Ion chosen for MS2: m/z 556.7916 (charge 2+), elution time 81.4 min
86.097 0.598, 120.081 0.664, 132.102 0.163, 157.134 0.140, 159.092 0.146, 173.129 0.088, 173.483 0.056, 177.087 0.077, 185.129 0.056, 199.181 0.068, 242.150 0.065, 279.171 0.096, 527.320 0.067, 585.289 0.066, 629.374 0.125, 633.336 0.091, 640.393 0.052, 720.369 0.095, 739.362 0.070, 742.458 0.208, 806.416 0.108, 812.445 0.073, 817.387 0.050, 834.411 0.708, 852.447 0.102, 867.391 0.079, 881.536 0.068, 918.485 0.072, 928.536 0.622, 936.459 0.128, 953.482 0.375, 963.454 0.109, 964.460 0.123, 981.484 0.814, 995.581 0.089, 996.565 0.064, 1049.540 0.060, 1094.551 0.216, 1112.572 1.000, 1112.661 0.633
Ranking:
1) SLREFSNFL - 99%
PTMs: none | Precursor error: +2.2 ppm | Share of listed intensity explained: 59% | Bond coverage: 4 of 8 | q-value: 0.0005 | Protein: Rho GTPase-activating protein 10 (ARHGAP10, A1A4S6) | Residues: 86-94 | Order not fixed by the main ion series: S1-F5
Fragment annotation: 1112.572 -> p, 981.484 -> b8, 834.411 -> b7, 120.081 -> imm F, 86.097 -> imm L/I, 953.482 -> a8, 132.102 -> y1, 964.460 -> b8-NH3, 806.416 -> a7, 279.171 -> y2, 720.369 -> b6, 633.336 -> b5, 173.129 -> a2, 817.387 -> b7-NH3
Apparently also in the isolation window: ALWIRIGANV (2+, m/z 556.83): 185.129 -> b2, 629.374 -> y6, 640.393 -> b5, 742.458 -> y7, 881.536 -> b8, 928.536 -> y8, 995.581 -> b9

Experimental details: Taxonomy: Homo sapiens. Recorded for this sample: run type: fraction series; strain: SK-N-MC expressing HLA-A*02:01; material: cells; health: Ewing sarcoma; treatment: untreated; extract: HLA class I peptides (bb7.2 immunoprecipitation); fraction: 2. Which protease was used? None; the peptides were measured undigested. Instrument for these spectra: Orbitrap Fusion.